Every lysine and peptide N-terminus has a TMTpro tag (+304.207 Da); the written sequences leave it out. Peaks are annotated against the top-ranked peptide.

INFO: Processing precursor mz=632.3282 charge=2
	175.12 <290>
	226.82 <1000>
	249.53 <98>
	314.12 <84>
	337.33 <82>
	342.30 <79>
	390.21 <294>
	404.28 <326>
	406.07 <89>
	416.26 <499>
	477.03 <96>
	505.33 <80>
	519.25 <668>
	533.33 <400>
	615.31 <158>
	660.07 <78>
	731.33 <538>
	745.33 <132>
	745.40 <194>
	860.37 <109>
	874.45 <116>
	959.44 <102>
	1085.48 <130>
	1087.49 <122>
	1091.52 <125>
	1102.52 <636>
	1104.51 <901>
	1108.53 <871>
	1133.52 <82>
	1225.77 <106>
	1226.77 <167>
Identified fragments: 175.12 is y1 +R, 390.21 is y3 +SQ, 519.25 is y4 +E, 731.33 is y6 +PD, 860.37 is y7 +E, 404.28 is b1 +V, 533.33 is b2 +E, 745.40 is b4 +PD, 874.45 is b5 +E, 505.33 is a2
Proposed peptide: VEPDESQR (firm, 99%)
Mods: only the fixed ones | Formula: C46[13C]7H87N13[15N]2O20 | Calculated monoisotopic mass: 1262.6427 Da | Error: -0.7 ppm | Share of listed intensity explained: 35% | Backbone bonds with an ion: 5 of 7 | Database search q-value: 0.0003 | Residues the ladder does not order: P3-D4, S6-Q7

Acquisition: Proteolysis: trypsin. The instrument in this experiment was Orbitrap Fusion Lumos.